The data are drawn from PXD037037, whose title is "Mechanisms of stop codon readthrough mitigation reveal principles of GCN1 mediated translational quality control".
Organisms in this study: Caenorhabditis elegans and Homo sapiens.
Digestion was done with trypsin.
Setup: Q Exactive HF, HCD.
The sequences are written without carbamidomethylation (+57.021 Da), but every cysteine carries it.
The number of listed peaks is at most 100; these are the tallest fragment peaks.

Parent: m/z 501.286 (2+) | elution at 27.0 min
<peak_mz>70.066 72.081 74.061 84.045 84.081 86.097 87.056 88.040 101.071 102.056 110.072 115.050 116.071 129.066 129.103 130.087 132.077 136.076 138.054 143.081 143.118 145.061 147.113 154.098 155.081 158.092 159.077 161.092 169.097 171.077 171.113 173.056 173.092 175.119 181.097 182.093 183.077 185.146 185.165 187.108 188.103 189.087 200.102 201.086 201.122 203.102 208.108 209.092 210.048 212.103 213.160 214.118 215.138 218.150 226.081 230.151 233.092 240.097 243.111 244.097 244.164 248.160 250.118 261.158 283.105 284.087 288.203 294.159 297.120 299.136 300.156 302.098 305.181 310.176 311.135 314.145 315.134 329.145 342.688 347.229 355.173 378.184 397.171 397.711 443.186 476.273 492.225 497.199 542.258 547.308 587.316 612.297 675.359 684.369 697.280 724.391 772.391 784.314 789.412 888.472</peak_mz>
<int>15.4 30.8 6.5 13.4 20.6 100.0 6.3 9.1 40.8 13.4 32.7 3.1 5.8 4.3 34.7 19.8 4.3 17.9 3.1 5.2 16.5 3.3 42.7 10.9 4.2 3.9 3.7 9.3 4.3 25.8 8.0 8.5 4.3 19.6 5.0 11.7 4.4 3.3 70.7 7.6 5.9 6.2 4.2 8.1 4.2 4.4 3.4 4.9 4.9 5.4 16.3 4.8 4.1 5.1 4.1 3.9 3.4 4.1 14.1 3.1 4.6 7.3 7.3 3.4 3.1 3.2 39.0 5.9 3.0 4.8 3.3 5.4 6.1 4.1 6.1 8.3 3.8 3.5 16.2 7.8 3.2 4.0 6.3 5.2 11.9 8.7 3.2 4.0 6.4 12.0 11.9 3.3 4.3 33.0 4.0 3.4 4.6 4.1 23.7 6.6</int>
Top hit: IVNQAEVTK [near certain]
Modified residues: none
Molecular formula: C43H76N12O15
Calculated mass: 1000.5553 Da
Matched intensity: 49%
Bond coverage: 8 of 8
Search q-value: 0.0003
Taxon: Caenorhabditis elegans
Observed mass: 1000.557 Da
Peak annotations:
mz,ion
72.081,imm(V)
74.061,imm(T)
84.045,imm(E-H2O)
84.081,imm(K-NH3)
86.097,imm(L/I)
87.056,imm(N)
101.071,imm(Q)
102.056,imm(E)
129.103,y1-H2O
130.087,y1-NH3
147.113,y1
185.165,a2
213.160,b2
230.151,y2-H2O
248.160,y2
300.156,internal AEV
310.176,b3-NH3
311.135,internal QAE-H2O
314.145,internal NQA
329.145,internal QAE
347.229,y3
443.186,internal NQAE
476.273,y4
547.308,y5
675.359,y6
772.391,y7-NH3
789.412,y7
888.472,y8